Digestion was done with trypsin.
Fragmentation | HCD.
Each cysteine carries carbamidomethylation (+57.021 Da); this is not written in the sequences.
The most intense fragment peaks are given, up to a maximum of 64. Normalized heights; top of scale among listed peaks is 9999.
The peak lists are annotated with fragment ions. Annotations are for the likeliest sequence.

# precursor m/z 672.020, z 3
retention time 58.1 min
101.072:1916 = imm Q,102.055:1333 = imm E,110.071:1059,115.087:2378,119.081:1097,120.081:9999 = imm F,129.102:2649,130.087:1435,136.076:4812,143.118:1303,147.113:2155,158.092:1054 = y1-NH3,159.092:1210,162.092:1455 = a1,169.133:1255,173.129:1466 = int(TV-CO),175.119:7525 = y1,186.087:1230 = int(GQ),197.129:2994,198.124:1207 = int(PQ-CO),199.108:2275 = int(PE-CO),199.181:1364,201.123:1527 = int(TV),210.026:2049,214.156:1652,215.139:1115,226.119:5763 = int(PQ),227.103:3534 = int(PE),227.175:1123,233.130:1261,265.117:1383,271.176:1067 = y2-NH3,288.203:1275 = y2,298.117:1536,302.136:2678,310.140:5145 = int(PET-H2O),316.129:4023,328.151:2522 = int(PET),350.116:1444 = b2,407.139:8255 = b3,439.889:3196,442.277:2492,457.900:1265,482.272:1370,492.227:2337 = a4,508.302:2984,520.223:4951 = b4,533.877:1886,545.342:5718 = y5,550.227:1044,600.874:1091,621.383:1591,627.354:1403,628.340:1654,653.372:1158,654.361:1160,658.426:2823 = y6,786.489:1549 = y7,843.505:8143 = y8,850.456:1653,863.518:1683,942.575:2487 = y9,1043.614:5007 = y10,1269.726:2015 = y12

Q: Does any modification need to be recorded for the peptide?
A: The answer is yes: acetylation on the N-terminus.

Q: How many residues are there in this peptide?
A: 18 residues in total.

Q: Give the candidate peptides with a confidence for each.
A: (ac)-FCGLPQPETVGQLGTVLR, probability 99%